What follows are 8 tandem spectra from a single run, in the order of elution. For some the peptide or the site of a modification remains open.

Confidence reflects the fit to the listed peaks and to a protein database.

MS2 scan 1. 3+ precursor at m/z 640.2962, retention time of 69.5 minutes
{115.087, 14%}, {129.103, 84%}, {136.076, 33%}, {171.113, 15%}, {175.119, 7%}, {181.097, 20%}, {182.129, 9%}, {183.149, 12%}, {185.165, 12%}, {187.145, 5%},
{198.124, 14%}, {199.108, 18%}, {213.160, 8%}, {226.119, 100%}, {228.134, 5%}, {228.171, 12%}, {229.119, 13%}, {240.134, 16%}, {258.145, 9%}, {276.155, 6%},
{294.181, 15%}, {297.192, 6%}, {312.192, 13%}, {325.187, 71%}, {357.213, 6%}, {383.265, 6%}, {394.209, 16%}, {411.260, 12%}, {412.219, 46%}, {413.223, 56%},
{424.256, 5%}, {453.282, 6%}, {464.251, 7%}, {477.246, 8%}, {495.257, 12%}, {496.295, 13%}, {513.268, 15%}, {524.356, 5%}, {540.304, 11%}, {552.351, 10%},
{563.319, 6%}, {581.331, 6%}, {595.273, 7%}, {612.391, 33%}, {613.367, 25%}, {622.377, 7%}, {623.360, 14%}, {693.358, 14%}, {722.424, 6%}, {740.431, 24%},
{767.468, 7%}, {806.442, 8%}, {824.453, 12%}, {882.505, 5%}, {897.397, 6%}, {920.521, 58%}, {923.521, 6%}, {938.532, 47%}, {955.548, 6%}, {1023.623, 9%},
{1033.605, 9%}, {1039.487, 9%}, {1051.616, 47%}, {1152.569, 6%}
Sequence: C[Carbamidomethyl]TIAGVAYGQSSQFGDEK with an M+1 precursor
Probability correct: 50%
Explained peaks: 129.103 -> y(1)-H2O, 136.076 -> imm(Y), 258.145 -> y(2)-H2O, 276.155 -> y(2), 595.273 -> y(5), 897.397 -> y(8)

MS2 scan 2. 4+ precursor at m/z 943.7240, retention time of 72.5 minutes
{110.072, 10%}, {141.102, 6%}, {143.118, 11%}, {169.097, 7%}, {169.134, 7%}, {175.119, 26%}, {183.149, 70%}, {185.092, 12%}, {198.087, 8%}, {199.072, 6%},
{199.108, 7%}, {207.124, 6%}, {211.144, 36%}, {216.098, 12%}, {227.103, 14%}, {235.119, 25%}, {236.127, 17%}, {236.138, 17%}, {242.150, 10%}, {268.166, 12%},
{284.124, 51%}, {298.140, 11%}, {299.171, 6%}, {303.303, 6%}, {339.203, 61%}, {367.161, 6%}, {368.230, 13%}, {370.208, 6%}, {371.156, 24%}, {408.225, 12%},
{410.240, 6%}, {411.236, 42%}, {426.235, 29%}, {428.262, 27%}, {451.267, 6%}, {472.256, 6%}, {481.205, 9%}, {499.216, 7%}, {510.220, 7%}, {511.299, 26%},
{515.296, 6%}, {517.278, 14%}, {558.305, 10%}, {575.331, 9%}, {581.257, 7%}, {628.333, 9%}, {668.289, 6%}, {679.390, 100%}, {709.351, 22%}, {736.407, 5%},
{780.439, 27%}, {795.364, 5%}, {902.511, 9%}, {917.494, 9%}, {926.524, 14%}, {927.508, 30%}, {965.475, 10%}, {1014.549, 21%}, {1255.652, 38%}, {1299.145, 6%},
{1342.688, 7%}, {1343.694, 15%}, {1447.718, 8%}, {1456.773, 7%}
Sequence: AVPIQSPADPEASGTTELSHEQALSPGSPHTPAPPAAR
Probability correct: 60%
Explained peaks: 110.072 -> imm(H), 143.118 -> a(2), 175.119 -> y(1), 198.087 -> internal-ASG-H2O, 216.098 -> internal-ASG, 268.166 -> b(3), 284.124 -> internal-PAD, 298.140 -> internal-PEA, 339.203 -> internal-PIQ, 371.156 -> internal-SPAD, 426.235 -> internal-PIQS, 510.220 -> internal-PADPE, 511.299 -> y(5), 581.257 -> internal-PADPEA, 628.333 -> y(13)++, 679.390 -> y(7), 780.439 -> y(8), 917.494 -> y(9), 1014.549 -> y(10), 1255.652 -> y(13), 1342.688 -> y(14)

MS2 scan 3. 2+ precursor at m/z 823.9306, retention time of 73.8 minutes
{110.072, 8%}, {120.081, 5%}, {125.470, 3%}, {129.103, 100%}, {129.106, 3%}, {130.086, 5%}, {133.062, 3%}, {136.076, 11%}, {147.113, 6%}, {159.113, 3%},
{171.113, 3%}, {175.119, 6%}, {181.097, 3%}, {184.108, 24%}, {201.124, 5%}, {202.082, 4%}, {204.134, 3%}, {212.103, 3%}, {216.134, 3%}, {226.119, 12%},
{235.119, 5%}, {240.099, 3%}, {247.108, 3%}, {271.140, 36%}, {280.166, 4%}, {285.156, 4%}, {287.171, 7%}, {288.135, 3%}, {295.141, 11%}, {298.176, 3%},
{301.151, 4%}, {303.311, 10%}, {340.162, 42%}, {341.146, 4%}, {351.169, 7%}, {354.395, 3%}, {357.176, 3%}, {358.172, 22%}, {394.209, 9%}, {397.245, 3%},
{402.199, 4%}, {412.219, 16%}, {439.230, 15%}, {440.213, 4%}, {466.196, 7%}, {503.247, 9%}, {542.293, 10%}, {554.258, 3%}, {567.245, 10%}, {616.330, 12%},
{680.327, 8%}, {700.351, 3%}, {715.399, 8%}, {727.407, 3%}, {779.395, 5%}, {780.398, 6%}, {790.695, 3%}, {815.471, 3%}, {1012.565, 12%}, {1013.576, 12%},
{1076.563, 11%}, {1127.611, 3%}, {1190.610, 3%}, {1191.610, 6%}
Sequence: [Carbamidomethyl]-VNSVNPTVVLTDM[Oxidation]GK
Probability correct: 75%
Explained peaks: 129.103 -> a(1), 130.086 -> y(1)-NH3, 147.113 -> y(1), 184.108 -> internal-NP-CO, 201.124 -> internal-TV, 202.082 -> internal-NS, 204.134 -> y(2), 212.103 -> internal-NP, 271.140 -> b(2), 280.166 -> internal-PTV-H2O, 287.171 -> y(3)-CH4SO, 298.176 -> internal-PTV, 301.151 -> internal-NSV, 340.162 -> b(3)-H2O, 341.146 -> b(3)-NH3, 351.169 -> y(3), 358.172 -> b(3), 397.245 -> internal-PTVV, 402.199 -> y(4)-CH4SO, 412.219 -> internal-VNPT, 439.230 -> b(4)-H2O, 440.213 -> b(4)-NH3, 466.196 -> y(4), 503.247 -> y(5)-CH4SO, 554.258 -> b(5)-NH3, 567.245 -> y(5), 616.330 -> y(6)-CH4SO, 680.327 -> y(6), 715.399 -> y(7)-CH4SO, 779.395 -> y(7), 1012.565 -> y(10)-CH4SO, 1013.576 -> y(10)-CH4SO isotope, 1076.563 -> y(10), 1190.610 -> y(11)

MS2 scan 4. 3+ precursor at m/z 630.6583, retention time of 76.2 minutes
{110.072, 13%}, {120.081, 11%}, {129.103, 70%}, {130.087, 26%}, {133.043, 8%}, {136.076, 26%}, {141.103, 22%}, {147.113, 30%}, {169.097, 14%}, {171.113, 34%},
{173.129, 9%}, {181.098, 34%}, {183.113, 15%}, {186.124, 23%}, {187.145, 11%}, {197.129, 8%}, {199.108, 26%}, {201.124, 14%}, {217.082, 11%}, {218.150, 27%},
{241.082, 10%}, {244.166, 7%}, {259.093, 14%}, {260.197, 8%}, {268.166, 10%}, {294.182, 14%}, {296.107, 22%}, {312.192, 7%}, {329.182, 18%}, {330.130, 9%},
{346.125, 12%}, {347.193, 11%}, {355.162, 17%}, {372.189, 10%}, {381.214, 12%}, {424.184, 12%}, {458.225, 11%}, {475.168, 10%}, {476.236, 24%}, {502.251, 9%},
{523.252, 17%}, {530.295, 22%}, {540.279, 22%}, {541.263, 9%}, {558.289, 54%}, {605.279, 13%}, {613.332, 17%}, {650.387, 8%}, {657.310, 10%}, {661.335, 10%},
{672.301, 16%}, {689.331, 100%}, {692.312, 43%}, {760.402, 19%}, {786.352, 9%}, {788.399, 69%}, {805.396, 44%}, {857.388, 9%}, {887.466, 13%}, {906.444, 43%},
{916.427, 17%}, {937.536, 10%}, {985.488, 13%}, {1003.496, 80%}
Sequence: [Carbamidomethyl]-KGESVMVVPTLSEEEAK
Probability correct: 65%
Lower-ranked matches: K[Carbamidomethyl]GESVMVVPTLSEEEAK (prob. 5%)
Too few site-determining ions to place the modification firmly.
Explained peaks for the leading candidate: 129.103 -> y(1)-H2O, 130.087 -> y(1)-NH3, 147.113 -> y(1), 171.113 -> internal-PT-CO, 181.098 -> internal-PT-H2O, 186.124 -> b(1), 197.129 -> internal-VP, 199.108 -> internal-PT, 201.124 -> y(2)-NH3, 217.082 -> internal-ES, 218.150 -> y(2), 241.082 -> internal-EE-H2O, 259.093 -> internal-EE, 294.182 -> internal-PTL-H2O, 312.192 -> internal-PTL, 329.182 -> y(3)-H2O, 330.130 -> internal-EEA, 346.125 -> internal-SEE, 347.193 -> y(3), 355.162 -> b(3)-NH3, 372.189 -> b(3), 458.225 -> y(4)-H2O, 475.168 -> internal-SEEE, 476.236 -> y(4), 502.251 -> y(9)++, 530.295 -> a(5), 540.279 -> b(5)-H2O, 541.263 -> b(5)-NH3, 558.289 -> b(5), 605.279 -> y(5), 657.310 -> internal-PTLSEE, 661.335 -> a(6), 672.301 -> b(6)-NH3, 689.331 -> b(6), 692.312 -> y(6), 760.402 -> a(7), 788.399 -> b(7), 805.396 -> y(7), 887.466 -> b(8), 906.444 -> y(8), 985.488 -> y(9)-H2O, 1003.496 -> y(9)

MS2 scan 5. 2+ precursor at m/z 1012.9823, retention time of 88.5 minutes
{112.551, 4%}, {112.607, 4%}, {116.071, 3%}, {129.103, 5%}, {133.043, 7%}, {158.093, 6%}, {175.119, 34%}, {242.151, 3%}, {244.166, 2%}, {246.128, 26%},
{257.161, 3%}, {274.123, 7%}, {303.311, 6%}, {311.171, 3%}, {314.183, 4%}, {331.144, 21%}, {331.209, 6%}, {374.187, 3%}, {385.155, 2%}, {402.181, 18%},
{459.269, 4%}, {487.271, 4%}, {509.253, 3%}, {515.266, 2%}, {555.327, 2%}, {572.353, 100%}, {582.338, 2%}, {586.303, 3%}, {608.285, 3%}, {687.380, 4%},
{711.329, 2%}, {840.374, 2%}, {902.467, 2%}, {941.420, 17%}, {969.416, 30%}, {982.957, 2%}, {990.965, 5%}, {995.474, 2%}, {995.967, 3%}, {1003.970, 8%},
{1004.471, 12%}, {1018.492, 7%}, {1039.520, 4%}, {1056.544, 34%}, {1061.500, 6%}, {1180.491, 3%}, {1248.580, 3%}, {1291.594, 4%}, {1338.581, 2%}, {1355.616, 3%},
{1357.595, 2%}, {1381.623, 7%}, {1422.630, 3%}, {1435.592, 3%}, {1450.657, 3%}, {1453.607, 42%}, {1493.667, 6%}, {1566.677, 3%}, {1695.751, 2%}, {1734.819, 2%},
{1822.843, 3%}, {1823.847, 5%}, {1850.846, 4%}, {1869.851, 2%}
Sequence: C[Carbamidomethyl]IGAIAMTEPGAGSDLQGVR + a sodium ion in place of a proton (+21.982 Da) (site open)
Probability correct: 90%
Protein's organism: Mus musculus
Explained peaks: 133.043 -> a(1), 158.093 -> y(1)-NH3, 175.119 -> y(1), 242.151 -> internal-LQ, 246.128 -> a(2), 257.161 -> y(2)-NH3, 274.123 -> b(2), 314.183 -> y(3)-NH3, 331.144 -> b(3), 331.209 -> y(3), 374.187 -> a(4), 402.181 -> b(4), 459.269 -> y(4), 487.271 -> a(5), 515.266 -> b(5), 555.327 -> y(5)-NH3, 572.353 -> y(5), 586.303 -> b(6), 687.380 -> y(6), 711.329 -> y(14)-H2O++, 902.467 -> y(9), 941.420 -> a(9), 969.416 -> b(9), 1003.970 -> p-H2O++, 1004.471 -> p-NH3++, 1039.520 -> y(11)-NH3, 1056.544 -> y(11), 1291.594 -> y(13)-NH3, 1338.581 -> b(14), 1422.630 -> y(14)-NH3, 1435.592 -> b(15)-H2O, 1453.607 -> b(15), 1493.667 -> y(15)-NH3, 1734.819 -> y(18)-NH3, 1822.843 -> a(19), 1823.847 -> a(19) isotope, 1850.846 -> b(19)

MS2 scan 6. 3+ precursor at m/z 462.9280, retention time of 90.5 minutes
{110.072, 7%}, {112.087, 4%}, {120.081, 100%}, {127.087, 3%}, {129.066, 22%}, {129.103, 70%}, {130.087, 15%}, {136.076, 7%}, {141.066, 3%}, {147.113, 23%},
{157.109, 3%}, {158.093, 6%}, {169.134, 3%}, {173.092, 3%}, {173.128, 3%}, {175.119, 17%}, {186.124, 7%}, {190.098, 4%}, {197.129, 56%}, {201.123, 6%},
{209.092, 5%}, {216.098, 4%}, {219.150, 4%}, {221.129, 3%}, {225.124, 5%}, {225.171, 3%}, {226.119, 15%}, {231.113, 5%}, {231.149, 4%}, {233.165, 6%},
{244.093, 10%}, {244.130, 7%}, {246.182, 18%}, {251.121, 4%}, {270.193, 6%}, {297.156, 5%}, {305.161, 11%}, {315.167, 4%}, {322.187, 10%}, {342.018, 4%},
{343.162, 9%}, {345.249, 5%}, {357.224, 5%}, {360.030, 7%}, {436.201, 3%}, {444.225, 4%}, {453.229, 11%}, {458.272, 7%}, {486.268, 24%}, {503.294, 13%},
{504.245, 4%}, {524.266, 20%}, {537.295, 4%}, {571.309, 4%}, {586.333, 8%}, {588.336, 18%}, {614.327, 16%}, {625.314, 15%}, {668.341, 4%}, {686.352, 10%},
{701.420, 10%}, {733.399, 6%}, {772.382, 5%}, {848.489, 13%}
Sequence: EIAD[Dehydrated]KFINEVVK
Probability correct: 65%
Lower-ranked matches: E[Dehydrated]IADKFINEVVK (prob. 20%)
Too few site-determining ions to place the modification firmly.
Protein's organism: Mus musculus
Explained peaks for the leading candidate: 120.081 -> imm(F), 129.103 -> y(1)-H2O, 130.087 -> y(1)-NH3, 147.113 -> y(1), 173.128 -> y(3)++, 225.124 -> b(2)-H2O, 246.182 -> y(2), 297.156 -> internal-AD[Dehydrated]K, 343.162 -> internal-NEV, 345.249 -> y(3), 444.225 -> internal-AD[Dehydrated]KF, 486.268 -> internal-D[Dehydrated]KFI, 504.245 -> internal-FINE, 588.336 -> y(5), 668.341 -> b(6)-H2O, 686.352 -> b(6), 701.420 -> y(6), 848.489 -> y(7)

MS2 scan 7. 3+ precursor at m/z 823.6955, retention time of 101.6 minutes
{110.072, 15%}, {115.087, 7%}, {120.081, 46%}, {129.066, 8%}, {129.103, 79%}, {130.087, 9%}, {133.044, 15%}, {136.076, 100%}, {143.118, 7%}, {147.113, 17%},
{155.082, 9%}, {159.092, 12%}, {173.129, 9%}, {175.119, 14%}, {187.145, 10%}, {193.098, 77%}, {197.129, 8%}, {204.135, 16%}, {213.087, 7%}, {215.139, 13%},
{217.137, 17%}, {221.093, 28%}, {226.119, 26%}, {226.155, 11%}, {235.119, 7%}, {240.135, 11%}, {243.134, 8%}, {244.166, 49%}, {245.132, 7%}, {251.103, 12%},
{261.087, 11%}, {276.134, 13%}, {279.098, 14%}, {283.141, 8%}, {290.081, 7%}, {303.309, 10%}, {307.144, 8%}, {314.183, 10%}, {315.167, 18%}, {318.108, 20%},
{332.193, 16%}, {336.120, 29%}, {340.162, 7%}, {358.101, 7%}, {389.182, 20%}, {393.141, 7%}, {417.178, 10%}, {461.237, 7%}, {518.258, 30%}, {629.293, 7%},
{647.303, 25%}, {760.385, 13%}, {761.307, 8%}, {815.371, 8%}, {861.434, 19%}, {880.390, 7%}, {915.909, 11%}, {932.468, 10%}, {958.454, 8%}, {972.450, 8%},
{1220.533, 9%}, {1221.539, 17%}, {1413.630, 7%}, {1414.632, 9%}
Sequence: GYDYGPQFQGIC[Carbamidomethyl]EATLEGEQGK + a sodium ion in place of a proton (+21.982 Da) (site open)
Probability correct: 90%
Protein's organism: Mus musculus
Explained peaks: 120.081 -> imm(F), 129.103 -> y(1)-H2O, 130.087 -> y(1)-NH3, 133.044 -> imm(C(cam)), 136.076 -> imm(Y), 147.113 -> y(1), 155.082 -> internal-GP, 187.145 -> internal-TL-CO, 193.098 -> a(2), 197.129 -> internal-TL-H2O, 204.135 -> y(2), 215.139 -> internal-TL, 221.093 -> b(2), 226.119 -> internal-PQ, 243.134 -> internal-LE, 251.103 -> internal-YD-CO, 276.134 -> internal-QF, 279.098 -> internal-YD, 283.141 -> internal-GPQ, 314.183 -> y(3)-H2O, 315.167 -> y(3)-NH3, 318.108 -> b(3)-H2O, 332.193 -> y(3), 336.120 -> b(3), 461.237 -> y(4), 518.258 -> y(5), 629.293 -> y(6)-H2O, 647.303 -> y(6), 760.385 -> y(7), 861.434 -> y(8), 932.468 -> y(9), 1413.630 -> y(13), 1414.632 -> y(13) isotope

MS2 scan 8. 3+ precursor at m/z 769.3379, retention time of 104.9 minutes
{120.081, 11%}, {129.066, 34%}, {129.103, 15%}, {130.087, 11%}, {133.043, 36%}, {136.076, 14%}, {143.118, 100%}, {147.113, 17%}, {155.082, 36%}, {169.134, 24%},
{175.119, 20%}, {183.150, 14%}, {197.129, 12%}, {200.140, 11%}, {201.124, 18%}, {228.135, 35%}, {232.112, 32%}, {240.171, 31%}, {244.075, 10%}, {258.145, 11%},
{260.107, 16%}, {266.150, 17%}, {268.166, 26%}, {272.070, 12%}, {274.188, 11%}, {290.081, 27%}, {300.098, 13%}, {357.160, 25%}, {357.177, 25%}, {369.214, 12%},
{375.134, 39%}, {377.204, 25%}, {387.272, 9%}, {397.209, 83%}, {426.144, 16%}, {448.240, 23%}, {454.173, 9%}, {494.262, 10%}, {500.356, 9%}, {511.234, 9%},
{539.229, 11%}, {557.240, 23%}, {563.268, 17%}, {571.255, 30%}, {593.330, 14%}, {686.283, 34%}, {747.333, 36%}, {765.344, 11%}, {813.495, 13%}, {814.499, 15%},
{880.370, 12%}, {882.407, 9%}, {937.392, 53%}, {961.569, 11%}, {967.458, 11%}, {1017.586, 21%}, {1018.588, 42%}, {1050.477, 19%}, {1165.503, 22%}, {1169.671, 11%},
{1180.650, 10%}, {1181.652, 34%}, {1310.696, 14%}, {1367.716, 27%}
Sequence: EC[Carbamidomethyl]PGIEPVC[Carbamidomethyl]VDLGDW[Oxidation]DATEK
Probability correct: 90%
Monoisotopic mass: 2304.9879 Da; Protein's organism: Mus musculus
Explained peaks: 129.103 -> y(1)-H2O, 130.087 -> y(1)-NH3, 133.043 -> imm(C(cam)), 147.113 -> y(1), 258.145 -> y(2)-H2O, 268.166 -> internal-PGI, 272.070 -> b(2)-H2O, 290.081 -> b(2), 357.160 -> internal-PVC[Carbamidomethyl], 375.134 -> internal-C[Carbamidomethyl]VD, 377.204 -> y(3), 397.209 -> internal-PGIE, 426.144 -> b(4)-H2O, 448.240 -> y(4), 494.262 -> internal-PGIEP, 539.229 -> b(5)-H2O, 557.240 -> b(5), 563.268 -> y(5), 571.255 -> internal-PVC[Carbamidomethyl]VD, 593.330 -> internal-PGIEPV, 686.283 -> b(6), 747.333 -> y(6)-H2O, 765.344 -> y(6), 880.370 -> y(7), 882.407 -> b(8), 937.392 -> y(8), 1050.477 -> y(9), 1165.503 -> y(10)

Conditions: Taxon: Mus musculus. Sample details: strain: C57BL/6J; material: isolated lung alveolar type 2 cells; genotype: Sftpc I73T knock-in (I73T/CreERT). Proteolysis was carried out with trypsin. The spectra come from Q Exactive HF, and fragmentation was by HCD.